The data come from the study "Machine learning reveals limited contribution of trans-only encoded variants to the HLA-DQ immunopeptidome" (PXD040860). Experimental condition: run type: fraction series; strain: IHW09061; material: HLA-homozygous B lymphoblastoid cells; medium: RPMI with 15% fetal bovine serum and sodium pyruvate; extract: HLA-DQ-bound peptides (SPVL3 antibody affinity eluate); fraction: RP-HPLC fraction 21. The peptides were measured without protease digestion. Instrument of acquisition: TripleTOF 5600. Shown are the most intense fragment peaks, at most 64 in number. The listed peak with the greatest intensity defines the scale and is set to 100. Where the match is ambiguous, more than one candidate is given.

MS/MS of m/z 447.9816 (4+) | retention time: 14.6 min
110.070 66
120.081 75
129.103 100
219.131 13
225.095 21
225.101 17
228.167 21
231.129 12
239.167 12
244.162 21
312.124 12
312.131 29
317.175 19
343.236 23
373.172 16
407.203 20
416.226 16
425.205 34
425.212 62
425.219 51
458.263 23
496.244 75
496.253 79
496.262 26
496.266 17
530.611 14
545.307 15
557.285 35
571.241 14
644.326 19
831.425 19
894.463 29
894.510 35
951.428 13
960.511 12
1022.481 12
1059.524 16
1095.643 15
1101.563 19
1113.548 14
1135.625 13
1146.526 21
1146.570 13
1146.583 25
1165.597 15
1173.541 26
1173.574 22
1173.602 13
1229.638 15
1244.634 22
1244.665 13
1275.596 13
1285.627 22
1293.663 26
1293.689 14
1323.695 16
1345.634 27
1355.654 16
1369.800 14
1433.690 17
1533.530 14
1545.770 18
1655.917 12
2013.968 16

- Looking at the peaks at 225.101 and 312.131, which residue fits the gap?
  The residue matching the gap of 87.030 is serine (S), residue mass 87.032.

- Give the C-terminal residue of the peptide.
  Residue: proline (P).

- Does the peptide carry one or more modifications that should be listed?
  Nope.

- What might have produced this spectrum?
  * HSSLAFWKTDASDVKP | 99%

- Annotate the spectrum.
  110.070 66 immonium H
120.081 75 immonium F
129.103 100 unknown
219.131 13 unknown
225.095 21 unknown
225.101 17 b2
228.167 21 unknown
231.129 12 unknown
239.167 12 unknown
244.162 21 y2
312.124 12 unknown
312.131 29 b3
317.175 19 unknown
343.236 23 y3
373.172 16 internal ASDV
407.203 20 b4-H2O
416.226 16 internal WKT
425.205 34 unknown
425.212 62 b4
425.219 51 unknown
458.263 23 y4
496.244 75 unknown
496.253 79 b5
496.262 26 unknown
496.266 17 unknown
530.611 14 unknown
545.307 15 y5
557.285 35 unknown
571.241 14 unknown
644.326 19 unknown
831.425 19 unknown
894.463 29 unknown
894.510 35 unknown
951.428 13 unknown
960.511 12 y9
1022.481 12 unknown
1059.524 16 unknown
1095.643 15 unknown
1101.563 19 unknown
1113.548 14 unknown
1135.625 13 unknown
1146.526 21 unknown
1146.570 13 unknown
1146.583 25 y10
1165.597 15 unknown
1173.541 26 unknown
1173.574 22 b10
1173.602 13 unknown
1229.638 15 unknown
1244.634 22 b11
1244.665 13 unknown
1275.596 13 y11-H2O
1285.627 22 unknown
1293.663 26 y11
1293.689 14 unknown
1323.695 16 unknown
1345.634 27 unknown
1355.654 16 unknown
1369.800 14 unknown
1433.690 17 unknown
1533.530 14 unknown
1545.770 18 b14
1655.917 12 unknown
2013.968 16 unknown

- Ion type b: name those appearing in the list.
  b2, b3, b4, b5, b10, b11 and b14.

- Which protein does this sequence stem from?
  Beta-2-glycoprotein 1 (APOH, P02749), residues 329 to 344.